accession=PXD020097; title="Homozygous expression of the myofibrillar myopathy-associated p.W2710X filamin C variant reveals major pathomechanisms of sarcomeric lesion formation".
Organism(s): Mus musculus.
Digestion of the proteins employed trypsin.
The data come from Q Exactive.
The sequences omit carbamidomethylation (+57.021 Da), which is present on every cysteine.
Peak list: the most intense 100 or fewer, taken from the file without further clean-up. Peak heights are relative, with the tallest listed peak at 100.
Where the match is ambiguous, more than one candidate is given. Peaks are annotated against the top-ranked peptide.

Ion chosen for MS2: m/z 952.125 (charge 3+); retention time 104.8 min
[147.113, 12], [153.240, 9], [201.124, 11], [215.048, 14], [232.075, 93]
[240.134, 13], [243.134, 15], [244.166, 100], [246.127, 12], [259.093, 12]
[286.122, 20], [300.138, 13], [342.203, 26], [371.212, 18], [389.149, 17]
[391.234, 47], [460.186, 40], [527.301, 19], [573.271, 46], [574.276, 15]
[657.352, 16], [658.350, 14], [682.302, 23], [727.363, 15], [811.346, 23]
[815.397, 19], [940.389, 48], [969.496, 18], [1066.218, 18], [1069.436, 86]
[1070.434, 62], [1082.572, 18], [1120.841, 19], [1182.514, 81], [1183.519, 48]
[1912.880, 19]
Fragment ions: y1 +K (147.113); y2 +P (244.166); y3 +F (391.234); y5 +CM (682.302); y6 +E (811.346); y7 +E (940.389); y8 +E (1069.436); y9 +L (1182.514); b2 +AC (232.075); b4 +ID (460.186); b5 +L (573.271); b7 +IE (815.397); SI internal (201.124); IE internal (243.134); EE internal (259.093); PMG internal (286.122); IDL internal (342.203); CID internal (389.149); b5 isotope (574.276); y8 isotope (1070.434); y9 isotope (1183.519)
Top hit: ACIDLIEKPMGIMSILEEECMFPK (99%)
Chemical formula: C124H204N28O38S5
Monoisotopic mass: 2853.3495 Da
Intensity explained: 78%
Bonds covered: 12 of 23
Residues the ladder does not order: A1-C2, I3-D4, I6-E7, K8-I15, C20-M21